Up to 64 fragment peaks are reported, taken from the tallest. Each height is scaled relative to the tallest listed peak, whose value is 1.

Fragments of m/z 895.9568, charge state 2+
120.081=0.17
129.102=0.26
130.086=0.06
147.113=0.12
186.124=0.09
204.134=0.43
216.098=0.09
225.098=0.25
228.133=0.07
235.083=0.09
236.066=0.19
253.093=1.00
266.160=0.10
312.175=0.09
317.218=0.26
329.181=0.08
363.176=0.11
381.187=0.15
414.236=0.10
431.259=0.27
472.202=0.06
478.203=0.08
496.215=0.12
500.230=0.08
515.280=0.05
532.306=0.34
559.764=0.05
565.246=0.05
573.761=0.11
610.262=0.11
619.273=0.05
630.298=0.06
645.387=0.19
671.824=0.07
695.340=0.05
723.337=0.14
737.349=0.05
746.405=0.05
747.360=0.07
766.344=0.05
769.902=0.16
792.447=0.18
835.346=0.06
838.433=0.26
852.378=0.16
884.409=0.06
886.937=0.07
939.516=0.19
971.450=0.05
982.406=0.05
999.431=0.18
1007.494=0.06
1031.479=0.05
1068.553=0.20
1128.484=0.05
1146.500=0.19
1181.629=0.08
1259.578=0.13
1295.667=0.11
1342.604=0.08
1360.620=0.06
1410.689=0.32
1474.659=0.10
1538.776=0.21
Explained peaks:
- immonium F, 120.081
- y1-H2O+, 129.102
- y1-NH3+, 130.086
- y1+, 147.113
- y2-H2O+, 186.124
- y2+, 204.134
- int. TN, 216.098
- a2+, 225.098
- int. NL, 228.133
- b2-H2O+, 235.083
- b2+, 253.093
- int. HK, 266.160
- y3+, 317.218
- int. LTN, 329.181
- b3-H2O+, 363.176
- b3+, 381.187
- y4-NH3+, 414.236
- y4+, 431.259
- int. DNLE, 472.202
- b4-H2O+, 478.203
- b4+, 496.215
- b8++, 500.230
- y5-NH3+, 515.280
- y5+, 532.306
- b9-NH3++, 565.246
- b9++, 573.761
- b5+, 610.262
- b10++, 630.298
- y6+, 645.387
- b11-H2O++, 671.824
- a6+, 695.340
- b6+, 723.337
- y13++, 769.902
- y7+, 792.447
- b7-NH3+, 835.346
- y14++, 838.433
- b7+, 852.378
- precursor-H2O++, 886.937
- y8+, 939.516
- a8+, 971.450
- b8-NH3+, 982.406
- b8+, 999.431
- y9+, 1068.553
- b9-H2O+, 1128.484
- b9+, 1146.500
- y10+, 1181.629
- b10+, 1259.578
- y11+, 1295.667
- b11+, 1360.620
- b12+, 1474.659
Ranked matches:
1) DHKDNLEFFLTNLGK - 0.99
Mods: none; Precursor mass error: -0.5 ppm; Cleavages seen: 14 of 14; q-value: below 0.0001; Measured neutral mass: 1789.899 Da; Residues whose order the peaks leave open: none

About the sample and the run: organism=Mus musculus. Peptides were generated by digestion with trypsin. Instrument: Orbitrap Fusion Lumos (fragmentation by HCD).